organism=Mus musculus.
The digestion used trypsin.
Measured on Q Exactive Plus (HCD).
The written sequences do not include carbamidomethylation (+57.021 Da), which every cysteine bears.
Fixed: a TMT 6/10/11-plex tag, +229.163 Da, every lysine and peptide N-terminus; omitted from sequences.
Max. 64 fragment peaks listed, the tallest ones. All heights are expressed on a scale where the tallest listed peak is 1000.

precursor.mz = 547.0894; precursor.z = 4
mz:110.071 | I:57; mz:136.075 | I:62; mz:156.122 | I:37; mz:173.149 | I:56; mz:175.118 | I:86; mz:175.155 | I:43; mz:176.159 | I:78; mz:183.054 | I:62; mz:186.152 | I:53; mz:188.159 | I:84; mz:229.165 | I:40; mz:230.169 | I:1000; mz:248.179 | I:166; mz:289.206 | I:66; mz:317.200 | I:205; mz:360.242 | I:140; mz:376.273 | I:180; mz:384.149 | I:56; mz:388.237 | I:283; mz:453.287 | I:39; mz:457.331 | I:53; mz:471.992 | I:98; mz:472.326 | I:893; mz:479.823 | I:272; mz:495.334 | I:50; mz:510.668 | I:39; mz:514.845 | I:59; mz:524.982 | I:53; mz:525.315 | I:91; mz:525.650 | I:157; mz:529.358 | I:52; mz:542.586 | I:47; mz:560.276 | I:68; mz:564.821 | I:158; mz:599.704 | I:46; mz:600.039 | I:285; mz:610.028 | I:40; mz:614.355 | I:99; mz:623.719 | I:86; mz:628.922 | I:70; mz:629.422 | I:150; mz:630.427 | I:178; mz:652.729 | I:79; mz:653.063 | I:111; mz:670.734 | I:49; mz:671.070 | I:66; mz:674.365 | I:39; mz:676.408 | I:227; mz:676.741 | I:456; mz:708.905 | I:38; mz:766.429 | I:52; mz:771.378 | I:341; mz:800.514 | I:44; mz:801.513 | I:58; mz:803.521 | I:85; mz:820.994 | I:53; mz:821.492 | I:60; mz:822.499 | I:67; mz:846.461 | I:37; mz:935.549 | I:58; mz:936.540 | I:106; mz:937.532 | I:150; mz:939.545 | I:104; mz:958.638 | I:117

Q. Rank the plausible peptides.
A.
1. SAPGGGN[Deamidated]KVPQKK, probable

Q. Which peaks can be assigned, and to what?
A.
ion	m/z
whole tag	230.169
a1	289.206
b1	317.200
a2	360.242
y1	376.273
int. PGGGN[Deamidated]	384.149
b2	388.237
y6 3+	472.326
y4 2+	479.823
y7 3+	510.668
y5 2+	529.358
precursor-H2O 4+	542.586
b8 2+	564.821
y11 3+	600.039
b9 2+	614.355
y12 3+	623.719
b7	771.378
y4	958.638

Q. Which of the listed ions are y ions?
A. y1, y4, y5, y6, y7, y11 and y12.

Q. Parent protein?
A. Nucleophosmin (Npm1, Q61937), residues 143 to 155.